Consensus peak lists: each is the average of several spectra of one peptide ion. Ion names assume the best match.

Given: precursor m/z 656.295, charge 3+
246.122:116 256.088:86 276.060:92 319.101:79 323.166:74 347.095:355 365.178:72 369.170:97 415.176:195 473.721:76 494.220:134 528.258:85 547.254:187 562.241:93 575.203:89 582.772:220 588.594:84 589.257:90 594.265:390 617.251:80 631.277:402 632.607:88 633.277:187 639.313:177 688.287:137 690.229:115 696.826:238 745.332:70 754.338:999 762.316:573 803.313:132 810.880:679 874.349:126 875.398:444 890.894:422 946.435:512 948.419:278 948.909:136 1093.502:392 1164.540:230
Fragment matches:
- 365.178: y3 +MSK
- 494.220: y4 +E
- 631.277: y5 +H
- 762.316: y6 +M
- 875.398: y7 +I
- 946.435: y8 +A
- 473.721: y8++
- 1093.502: y9 +F
- 547.254: y9++
- 1164.540: y10 +A
- 582.772: y10++
- 639.313: y11++ +L
- 696.826: y12++ +D
- 754.338: y13++ +D
- 810.880: y14++ +L
- 890.894: y15++ +C[Carbamidomethyl]
- 594.265: y15+++
- 632.607: y16+++ +D
- 347.095: b3 +ADC[Carbamidomethyl]
- 575.203: b5 +LD
- 690.229: b6 +D
- 803.313: b7 +L
- 874.349: b8 +A
- 745.332: y13-H2O++
- 319.101: a3
- 276.060: int DC[Carbamidomethyl]
- 415.176: int DDLA
Possible identities: {"ADC[Carbamidomethyl]LDDLAFAIMHEMSK": "near certain, 99%"}
Calculated monoisotopic mass: 1965.8635 Da
Share of listed intensity explained: 83%
Order not shown by the fragments: M15-K17

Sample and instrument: The sample originates from Zea mays. Method used for fragmentation: CID.